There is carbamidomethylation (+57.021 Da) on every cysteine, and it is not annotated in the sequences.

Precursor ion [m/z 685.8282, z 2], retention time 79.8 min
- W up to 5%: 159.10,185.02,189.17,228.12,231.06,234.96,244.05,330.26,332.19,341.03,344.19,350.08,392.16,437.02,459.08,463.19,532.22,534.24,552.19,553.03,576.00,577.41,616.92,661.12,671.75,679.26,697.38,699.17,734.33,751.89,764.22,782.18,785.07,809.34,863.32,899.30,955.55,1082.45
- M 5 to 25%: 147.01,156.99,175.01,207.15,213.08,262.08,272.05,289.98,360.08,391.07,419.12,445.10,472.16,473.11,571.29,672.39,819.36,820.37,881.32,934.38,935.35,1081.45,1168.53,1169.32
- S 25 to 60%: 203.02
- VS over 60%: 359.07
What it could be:
1) SDSFDFTVIPDK (confidence 0.99)
Modified residues: none | Elemental formula: C62H91N13O22 | Error: +1.2 ppm | Matched intensity: 71% | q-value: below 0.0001 | Source protein: S-layer domain protein (HMPREF0389_01452, D6GTL4) | Organism: Filifactor alocis | Observed mass: 1369.642 Da
Interpreted peaks: y3 359.07, b2 203.02, y8 934.38, y4 472.16, y6 672.39, y3 isotope 360.08, y9 1081.45, b3-H2O 272.05, y7 819.36, y8 isotope 935.35, b3 289.98, y2 262.08, a2 175.01, y10 1168.53, y4 isotope 473.11, b8-H2O 881.32, y5 571.29, y1 147.01, b4-H2O 419.12, b5-H2O 534.24, y9 isotope 1082.45, y3-H2O 341.03, b5 552.19, b7-H2O 782.18, b8 899.30, b6 699.17, b2-H2O 185.02, y2-H2O 244.05, b4 437.02

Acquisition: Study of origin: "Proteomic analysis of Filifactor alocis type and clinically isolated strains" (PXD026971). Species sampled: Filifactor alocis. Sample details: material: cells; medium: fastidious anaerobe agar; time: 3 days; extract: tryptic digest (PreOmics iST). Digestion: trypsin. MS/MS on Orbitrap Fusion, fragmentation by HCD. Fragment m/z values are accurate only to about 0.5.